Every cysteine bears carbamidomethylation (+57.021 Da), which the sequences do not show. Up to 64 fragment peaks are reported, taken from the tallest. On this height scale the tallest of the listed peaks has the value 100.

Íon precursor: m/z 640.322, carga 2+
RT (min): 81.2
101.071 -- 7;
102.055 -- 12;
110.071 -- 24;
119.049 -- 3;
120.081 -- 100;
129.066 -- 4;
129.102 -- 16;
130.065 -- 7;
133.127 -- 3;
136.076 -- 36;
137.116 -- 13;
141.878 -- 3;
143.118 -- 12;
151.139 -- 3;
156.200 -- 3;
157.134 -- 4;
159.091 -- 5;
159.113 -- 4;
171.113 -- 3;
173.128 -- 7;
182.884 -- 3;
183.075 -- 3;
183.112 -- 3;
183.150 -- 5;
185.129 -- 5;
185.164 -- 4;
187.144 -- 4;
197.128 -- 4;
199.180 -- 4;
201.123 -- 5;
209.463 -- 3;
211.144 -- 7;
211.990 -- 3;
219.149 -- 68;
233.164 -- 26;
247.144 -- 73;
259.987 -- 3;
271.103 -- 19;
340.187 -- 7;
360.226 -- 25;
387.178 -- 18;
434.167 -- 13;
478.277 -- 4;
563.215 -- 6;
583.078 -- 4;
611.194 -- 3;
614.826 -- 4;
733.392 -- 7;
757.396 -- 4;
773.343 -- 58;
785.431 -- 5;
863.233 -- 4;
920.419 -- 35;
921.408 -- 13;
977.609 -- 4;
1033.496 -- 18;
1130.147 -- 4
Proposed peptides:
1) FVIFPIEYHD [high, 99%]
Modifications: none | Molecular formula: C64H86N12O16 | Bond coverage: 6 of 9 | Protein's organism: Homo sapiens | Measured neutral mass: 1278.629 Da
What each peak is:
immonium E: 102.055
immonium H: 110.071
immonium F: 120.081
immonium Y: 136.076
internal PI-CO: 183.150
internal PI: 211.144
a2: 219.149
b2: 247.144
y2: 271.103
internal PIE: 340.187
b3: 360.226
y6^2+: 387.178
y3: 434.167
y4: 563.215
y6: 773.343
y7: 920.419
y8: 1033.496

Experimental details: The sample is from Homo sapiens. Experimental condition: strain: Jurkat; extract: K-GG peptide immunoprecipitation; method: SILAC triple labelling (light/medium/heavy), basic reversed-phase fractionation; fraction: basic reversed-phase fraction 6. Precursors were fragmented using HCD.